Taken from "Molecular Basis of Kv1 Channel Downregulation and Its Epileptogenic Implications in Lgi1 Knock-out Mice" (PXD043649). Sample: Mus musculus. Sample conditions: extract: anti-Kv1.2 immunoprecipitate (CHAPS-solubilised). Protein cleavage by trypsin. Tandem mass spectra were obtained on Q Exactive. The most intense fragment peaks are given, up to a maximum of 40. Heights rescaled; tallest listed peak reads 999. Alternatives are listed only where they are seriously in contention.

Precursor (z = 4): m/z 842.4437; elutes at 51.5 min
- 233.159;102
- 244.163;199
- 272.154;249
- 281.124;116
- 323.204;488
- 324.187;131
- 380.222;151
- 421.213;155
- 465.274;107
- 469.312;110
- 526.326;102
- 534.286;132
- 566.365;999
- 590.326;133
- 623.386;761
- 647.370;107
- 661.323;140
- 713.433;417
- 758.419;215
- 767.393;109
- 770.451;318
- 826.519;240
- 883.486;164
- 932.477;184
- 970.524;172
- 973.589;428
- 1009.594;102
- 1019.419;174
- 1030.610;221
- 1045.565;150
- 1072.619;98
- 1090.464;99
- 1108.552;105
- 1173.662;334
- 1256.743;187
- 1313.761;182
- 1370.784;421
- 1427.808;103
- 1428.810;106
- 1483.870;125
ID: unknown